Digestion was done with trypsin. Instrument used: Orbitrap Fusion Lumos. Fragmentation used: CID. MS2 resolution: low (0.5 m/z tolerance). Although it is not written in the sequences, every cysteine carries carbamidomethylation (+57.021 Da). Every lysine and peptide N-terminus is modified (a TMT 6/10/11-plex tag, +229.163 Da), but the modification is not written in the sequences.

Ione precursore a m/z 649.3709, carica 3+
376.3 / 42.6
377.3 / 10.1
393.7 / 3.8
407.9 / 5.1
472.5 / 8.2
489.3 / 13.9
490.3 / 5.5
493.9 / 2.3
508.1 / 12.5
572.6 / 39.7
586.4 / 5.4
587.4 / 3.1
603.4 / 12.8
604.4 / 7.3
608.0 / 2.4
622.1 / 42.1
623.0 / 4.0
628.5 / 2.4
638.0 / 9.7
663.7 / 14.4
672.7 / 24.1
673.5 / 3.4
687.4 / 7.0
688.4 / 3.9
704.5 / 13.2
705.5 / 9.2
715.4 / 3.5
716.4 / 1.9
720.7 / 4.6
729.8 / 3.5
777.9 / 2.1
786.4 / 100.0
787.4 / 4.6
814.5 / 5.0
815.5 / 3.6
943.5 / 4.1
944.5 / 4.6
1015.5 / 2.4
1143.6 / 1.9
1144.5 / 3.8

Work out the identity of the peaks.
786.4 is b12^2, 376.3 is y1, 622.1 is b9^2, 572.6 is b8^2, 672.7 is b10^2, 663.7 is b10-18^2 or b10-17^2, 489.3 is y2, 704.5 is y4, 603.4 is y3, 508.1 is b7^2, 377.3 is y1 13C, 472.5 is b6^2, 490.3 is y2 13C, 586.4 is y3-17, 814.5 is b5, 943.5 is b6, 715.4 is b4, 1143.6 is b8, 716.4 is b4 13C

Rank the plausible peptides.
TQQQVEAEVTNIK
Probability: 0.99

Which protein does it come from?
COP9 signalosome complex subunit 7b (COPS7B, Q9H9Q2), residues 205 to 217.

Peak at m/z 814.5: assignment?
The m/z 814.5 peak is b5, meaning the first 5 residues (TQQQV), charge 1+.